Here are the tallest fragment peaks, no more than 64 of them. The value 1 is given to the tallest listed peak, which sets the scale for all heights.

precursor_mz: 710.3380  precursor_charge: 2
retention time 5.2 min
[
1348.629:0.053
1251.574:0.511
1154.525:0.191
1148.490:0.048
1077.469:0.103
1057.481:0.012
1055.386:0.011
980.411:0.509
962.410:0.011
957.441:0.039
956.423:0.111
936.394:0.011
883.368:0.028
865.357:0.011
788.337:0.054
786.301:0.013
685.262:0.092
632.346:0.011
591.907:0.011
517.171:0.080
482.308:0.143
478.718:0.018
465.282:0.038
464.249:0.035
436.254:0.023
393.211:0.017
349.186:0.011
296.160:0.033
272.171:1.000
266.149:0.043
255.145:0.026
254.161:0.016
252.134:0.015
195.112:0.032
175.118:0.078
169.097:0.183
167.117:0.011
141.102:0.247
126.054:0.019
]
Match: APPPTPAPSGC(cam)DPR
Confidence: 0.99
Modified residues: carbamidomethylation on C11
Molecular formula: C60H94N18O20S
Matched intensity: 72%
Backbone bonds with an ion: 7 of 13
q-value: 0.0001
Observed mass: 1418.661 Da
Order taken from the database: P4-T5, P6-A7, P8-D12
What each peak is: y(2) 272.171, y(12) 1251.574, a(2) 141.102, y(11) 1154.525, b(2) 169.097, y(9) 956.423, int(PSGC(cam)D) 517.171, y(1) 175.118, y(7) 788.337, y(13) 1348.629, b(12) 1148.490, b(3) 266.149, b(5) 464.249, int(PPT) 296.160, int(PP) 195.112, y(2)-NH3 255.145, a(5) 436.254, y(9)^2+ 478.718, int(PPPT) 393.211, y(2)-H2O 254.161, int(PP-CO) 167.117

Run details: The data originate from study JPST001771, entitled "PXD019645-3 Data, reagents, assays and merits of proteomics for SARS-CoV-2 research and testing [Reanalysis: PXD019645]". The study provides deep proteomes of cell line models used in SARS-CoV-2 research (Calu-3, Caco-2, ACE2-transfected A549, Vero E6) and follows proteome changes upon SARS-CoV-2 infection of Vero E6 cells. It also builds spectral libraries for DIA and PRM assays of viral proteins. The protease used was trypsin. Analysis was carried out on Orbitrap Fusion Lumos.